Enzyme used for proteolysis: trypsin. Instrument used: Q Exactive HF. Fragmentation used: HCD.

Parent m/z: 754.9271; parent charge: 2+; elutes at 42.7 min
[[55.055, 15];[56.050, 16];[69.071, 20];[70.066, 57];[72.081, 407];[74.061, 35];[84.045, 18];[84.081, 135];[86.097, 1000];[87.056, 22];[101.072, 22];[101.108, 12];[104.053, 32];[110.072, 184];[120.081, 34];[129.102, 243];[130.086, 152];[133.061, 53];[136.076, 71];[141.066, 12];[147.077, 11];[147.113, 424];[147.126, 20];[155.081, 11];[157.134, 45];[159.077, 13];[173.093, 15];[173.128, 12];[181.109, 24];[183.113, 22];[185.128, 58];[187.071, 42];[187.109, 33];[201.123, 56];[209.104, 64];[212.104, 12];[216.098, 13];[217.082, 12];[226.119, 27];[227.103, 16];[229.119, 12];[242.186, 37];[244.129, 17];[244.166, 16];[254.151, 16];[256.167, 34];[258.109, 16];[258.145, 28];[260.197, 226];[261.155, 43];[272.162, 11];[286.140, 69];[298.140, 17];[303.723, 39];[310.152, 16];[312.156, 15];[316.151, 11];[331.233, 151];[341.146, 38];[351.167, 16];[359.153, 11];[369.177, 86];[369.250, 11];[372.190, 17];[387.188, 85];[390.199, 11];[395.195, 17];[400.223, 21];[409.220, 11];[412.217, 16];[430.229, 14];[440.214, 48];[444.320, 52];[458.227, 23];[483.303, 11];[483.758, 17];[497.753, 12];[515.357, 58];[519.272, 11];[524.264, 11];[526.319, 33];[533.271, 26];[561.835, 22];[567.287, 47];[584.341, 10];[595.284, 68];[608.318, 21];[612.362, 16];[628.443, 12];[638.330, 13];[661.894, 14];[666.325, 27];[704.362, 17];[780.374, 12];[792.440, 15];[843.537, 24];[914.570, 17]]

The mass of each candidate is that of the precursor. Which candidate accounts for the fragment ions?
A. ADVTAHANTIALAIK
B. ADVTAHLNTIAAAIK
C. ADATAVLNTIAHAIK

A
b and y ion matches: 21 for A, 13 for B and 7 for C.

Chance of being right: 99%
Ions assigned:
ion	m/z
imm(V)	72.08
imm(T)	74.06
imm(K-NH3)	84.08
imm(L/I)	86.10
imm(N)	87.06
imm(K)	101.11
imm(H)	110.07
y1-H2O	129.10
y1-NH3	130.09
y1	147.11
internal TA-H2O	155.08
internal IA-CO	157.13
a2	159.08
internal TA	173.09
internal VT-CO	173.13
internal AH-CO	181.11
internal VT-H2O	183.11
internal IA	185.13
b2	187.07
internal VT	201.12
internal AH	209.10
internal NT	216.10
y2-H2O	242.19
internal VTA-H2O	254.15
internal ALA	256.17
a3	258.15
y2	260.20
internal VTA	272.16
b3	286.14
internal DVT-H2O	298.14
internal TAH	310.15
internal DVT	316.15
y3	331.23
b4-H2O	369.18
internal IALA	369.25
b4	387.19
internal ANTI	400.22
internal VTAH	409.22
a5	430.23
b5-H2O	440.21
y4	444.32
b5	458.23
b10²⁺	497.75
y5	515.36
b11-H2O²⁺	524.26
y10²⁺	526.32
b11²⁺	533.27
y11²⁺	561.84
a6	567.29
b6	595.28
y12²⁺	612.36
y6	628.44
a7	638.33
y13²⁺	661.89
b7	666.33
b8	780.37
y8	843.54
y9	914.57